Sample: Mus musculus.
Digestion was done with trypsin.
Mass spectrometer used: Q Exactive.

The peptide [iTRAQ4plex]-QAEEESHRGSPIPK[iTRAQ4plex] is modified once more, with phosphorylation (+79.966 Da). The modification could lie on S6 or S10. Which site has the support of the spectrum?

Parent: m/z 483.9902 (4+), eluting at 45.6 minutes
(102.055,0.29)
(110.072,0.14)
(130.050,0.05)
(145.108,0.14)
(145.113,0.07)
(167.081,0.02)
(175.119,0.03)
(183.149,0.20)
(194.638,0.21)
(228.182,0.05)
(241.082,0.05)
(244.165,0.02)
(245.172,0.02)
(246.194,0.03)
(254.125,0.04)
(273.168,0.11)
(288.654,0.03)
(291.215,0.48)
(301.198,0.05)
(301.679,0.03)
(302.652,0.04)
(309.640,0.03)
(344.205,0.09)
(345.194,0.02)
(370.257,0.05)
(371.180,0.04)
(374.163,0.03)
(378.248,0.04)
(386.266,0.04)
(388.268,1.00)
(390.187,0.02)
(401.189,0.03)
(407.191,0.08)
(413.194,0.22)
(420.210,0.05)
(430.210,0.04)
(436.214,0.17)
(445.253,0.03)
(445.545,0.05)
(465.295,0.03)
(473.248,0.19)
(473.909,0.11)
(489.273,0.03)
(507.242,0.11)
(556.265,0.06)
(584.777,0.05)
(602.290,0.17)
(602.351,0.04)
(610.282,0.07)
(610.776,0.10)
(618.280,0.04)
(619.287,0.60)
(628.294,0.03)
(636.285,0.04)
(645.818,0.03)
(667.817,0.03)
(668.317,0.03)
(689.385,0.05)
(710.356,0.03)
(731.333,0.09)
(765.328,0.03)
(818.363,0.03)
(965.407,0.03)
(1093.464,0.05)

S10 bears the modification, and the peptide is [iTRAQ4plex]-QAEEESHRGS[Phospho]PIPK[iTRAQ4plex]. Ion evidence (b8+++ at 371.180, b8++ at 556.265 and b9++ at 584.777) fits S10, not S6.

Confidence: high
Peak annotations: Imm-E (102.055) | Imm-H (110.072) | intact tag (145.108) | y2++ (194.638) | a1 (245.172) | b1 (273.168) | y1 (291.215) | b2 (344.205) | y2-H2O (370.257) | b8+++ (371.180) | y2 (388.268) | b9+++ (390.187) | a3 (445.253) | b3 (473.248) | b8++ (556.265) | b9++ (584.777) | b4 (602.290) | b10-H3PO4++ (619.287) | b11-H3PO4++ (667.817) | b11-H3PO4++ isotope (668.317) | b5 (731.333) | b6 (818.363)